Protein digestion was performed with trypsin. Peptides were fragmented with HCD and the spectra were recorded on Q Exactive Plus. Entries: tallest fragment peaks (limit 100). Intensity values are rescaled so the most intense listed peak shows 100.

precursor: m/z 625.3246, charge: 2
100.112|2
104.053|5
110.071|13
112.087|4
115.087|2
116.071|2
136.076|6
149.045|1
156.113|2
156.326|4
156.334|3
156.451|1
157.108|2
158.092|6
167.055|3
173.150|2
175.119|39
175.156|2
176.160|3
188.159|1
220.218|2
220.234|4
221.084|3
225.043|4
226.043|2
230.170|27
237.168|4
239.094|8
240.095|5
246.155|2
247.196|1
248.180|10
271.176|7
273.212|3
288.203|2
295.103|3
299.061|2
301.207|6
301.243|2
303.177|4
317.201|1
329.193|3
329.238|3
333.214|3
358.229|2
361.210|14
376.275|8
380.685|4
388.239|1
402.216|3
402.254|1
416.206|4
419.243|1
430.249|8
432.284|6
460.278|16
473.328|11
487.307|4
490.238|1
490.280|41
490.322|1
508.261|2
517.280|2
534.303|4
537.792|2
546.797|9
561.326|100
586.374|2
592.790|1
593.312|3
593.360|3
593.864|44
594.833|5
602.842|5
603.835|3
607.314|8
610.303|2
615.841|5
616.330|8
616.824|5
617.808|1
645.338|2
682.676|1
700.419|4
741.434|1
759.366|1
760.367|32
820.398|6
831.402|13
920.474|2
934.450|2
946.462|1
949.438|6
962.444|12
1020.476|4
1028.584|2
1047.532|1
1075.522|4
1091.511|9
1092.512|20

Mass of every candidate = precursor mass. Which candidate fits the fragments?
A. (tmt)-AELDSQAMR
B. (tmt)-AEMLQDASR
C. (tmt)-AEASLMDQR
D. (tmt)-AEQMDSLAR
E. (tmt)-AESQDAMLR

Answer: E
Matched fragment ions of the b and y series: 6 for A, 6 for B, 7 for C, 7 for D and 14 for E.

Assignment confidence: near certain, 99%
Explained peaks:
- 104.053: immonium M
- 112.087: immonium R-NH3
- 157.108: y1-H2O
- 158.092: y1-NH3
- 175.119: y1
- 230.170: tag ion
- 271.176: y2-NH3
- 273.212: a1
- 288.203: y2
- 301.207: b1
- 402.216: y3-NH3
- 402.254: a2
- 419.243: y3
- 430.249: b2
- 490.280: y4
- 517.280: b3
- 645.338: b4
- 760.367: b5
- 820.398: y7
- 831.402: b6
- 934.450: a7
- 949.438: y8
- 962.444: b7
- 1047.532: a8
- 1075.522: b8